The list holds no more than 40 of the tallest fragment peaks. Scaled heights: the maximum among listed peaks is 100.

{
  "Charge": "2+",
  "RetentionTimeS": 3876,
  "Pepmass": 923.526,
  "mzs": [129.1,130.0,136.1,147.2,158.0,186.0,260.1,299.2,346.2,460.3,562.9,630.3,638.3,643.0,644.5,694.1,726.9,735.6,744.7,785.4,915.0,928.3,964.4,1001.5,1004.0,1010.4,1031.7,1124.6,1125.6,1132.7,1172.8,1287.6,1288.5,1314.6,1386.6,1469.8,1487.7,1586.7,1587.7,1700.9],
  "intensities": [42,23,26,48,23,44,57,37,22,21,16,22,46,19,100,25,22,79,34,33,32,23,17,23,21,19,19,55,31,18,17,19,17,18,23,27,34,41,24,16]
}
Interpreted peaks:
y1 +K: 147.2
y2 +L: 260.1
y4 +TV: 460.3
y11(2+): 638.3
b2 +NA: 186.0
b3 +L: 299.2
b9: 928.3
b11 +PV: 1124.6
b11(2+): 562.9
b12 +Y: 1287.6
b12(2+): 644.5
b13 +V: 1386.6
b13(2+): 694.1
b14 +T: 1487.7
b14(2+): 744.7
b15 +V: 1586.7
y1-18: 129.1
b14-18: 1469.8
a2: 158.0
Y immonium: 136.1
b11 13C: 1125.6
b12 13C: 1288.5
b15 13C: 1587.7
Peptide call: NALSADLRSPVYVTVLK (0.99)
Molecular formula: C83H140N22O25
Calculated monoisotopic mass: 1845.0360 Da
Explained intensity: 66%
Bonds covered: 10 of 16
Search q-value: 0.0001
Precursor neutral mass: 1845.037 Da

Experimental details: The material is from Xenopus laevis. Sample details: material: egg extract; extract: biotinylated H3.3 N-terminal tail peptide pull-down, streptavidin beads. The enzyme used for digestion was trypsin. The instrument was Orbitrap Fusion, and the fragmentation method was HCD. MS2 resolution: low (0.5 m/z tolerance).